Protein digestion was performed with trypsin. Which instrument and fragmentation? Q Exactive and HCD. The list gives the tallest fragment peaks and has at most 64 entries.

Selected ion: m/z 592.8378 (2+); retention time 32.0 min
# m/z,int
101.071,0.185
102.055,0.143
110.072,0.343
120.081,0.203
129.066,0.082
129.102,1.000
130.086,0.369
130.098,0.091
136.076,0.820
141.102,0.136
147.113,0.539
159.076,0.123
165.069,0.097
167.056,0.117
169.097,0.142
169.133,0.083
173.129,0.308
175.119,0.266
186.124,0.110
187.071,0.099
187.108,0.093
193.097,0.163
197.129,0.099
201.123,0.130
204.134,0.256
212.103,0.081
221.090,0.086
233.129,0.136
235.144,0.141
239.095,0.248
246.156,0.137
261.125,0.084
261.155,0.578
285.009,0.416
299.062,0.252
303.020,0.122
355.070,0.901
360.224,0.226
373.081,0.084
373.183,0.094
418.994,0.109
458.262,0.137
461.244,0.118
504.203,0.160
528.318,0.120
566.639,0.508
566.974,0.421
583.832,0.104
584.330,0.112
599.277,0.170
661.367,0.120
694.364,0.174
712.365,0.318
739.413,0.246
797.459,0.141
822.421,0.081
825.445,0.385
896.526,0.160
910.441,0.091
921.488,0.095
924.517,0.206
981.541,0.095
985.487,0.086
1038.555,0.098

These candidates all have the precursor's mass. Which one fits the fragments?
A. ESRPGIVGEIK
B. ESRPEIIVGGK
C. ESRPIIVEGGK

The peptide is ESRPEIIVGGK (B).

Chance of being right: 0.99
Explained peaks:
- 147.113: y1
- 204.134: y2
- 261.155: y3
- 360.224: y4
- 528.318: y10^2
- 373.183: b3
- 599.277: b5
- 712.365: b6
- 825.445: b7
- 924.517: b8
- 981.541: b9
- 1038.555: b10
- 129.102: y1-H2O
- 130.086: y1-NH3
- 186.124: y2-H2O
- 187.108: y2-NH3
- 102.055: a1
- 896.526: a8
- 583.832: precursor-H2O^2
- 584.330: precursor-NH3^2